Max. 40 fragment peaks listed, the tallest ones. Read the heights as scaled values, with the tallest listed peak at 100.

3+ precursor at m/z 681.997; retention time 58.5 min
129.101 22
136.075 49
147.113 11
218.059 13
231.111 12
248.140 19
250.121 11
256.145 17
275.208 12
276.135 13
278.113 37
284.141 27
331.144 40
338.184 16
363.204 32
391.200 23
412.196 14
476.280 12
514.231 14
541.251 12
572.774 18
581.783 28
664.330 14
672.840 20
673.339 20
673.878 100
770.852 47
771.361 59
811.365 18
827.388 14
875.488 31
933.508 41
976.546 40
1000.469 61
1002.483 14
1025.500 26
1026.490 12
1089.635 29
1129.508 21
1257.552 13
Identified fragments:
y9 1000.469
y10 +E 1129.508
y11 +Q 1257.552
y13 2+ +PW 770.852
y14 2+ +L 827.388
b3 +GGY 278.113
b4 +I 391.200
b9-H2O 1026.490
a3 250.121
a4 363.204
PWQ internal 412.196
Y immonium 136.075
Candidate peptides:
  GGYILPWQEPAMNTHSSR: highly likely, 90%
Theoretical neutral mass: 2042.9632 Da
Intensity explained: 32%
Backbone bonds with an ion: 6 of 17
Taxon: Homo sapiens
Neutral mass: 2042.969 Da
Residues whose order the peaks leave open: G1-Y3, P6-W7, P10-R18

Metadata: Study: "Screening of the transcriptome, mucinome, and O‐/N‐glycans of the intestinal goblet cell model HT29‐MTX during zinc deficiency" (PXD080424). The origin of the sample is Homo sapiens. Digested with trypsin. Spectra were acquired by HCD fragmentation; the instrument was Orbitrap Eclipse.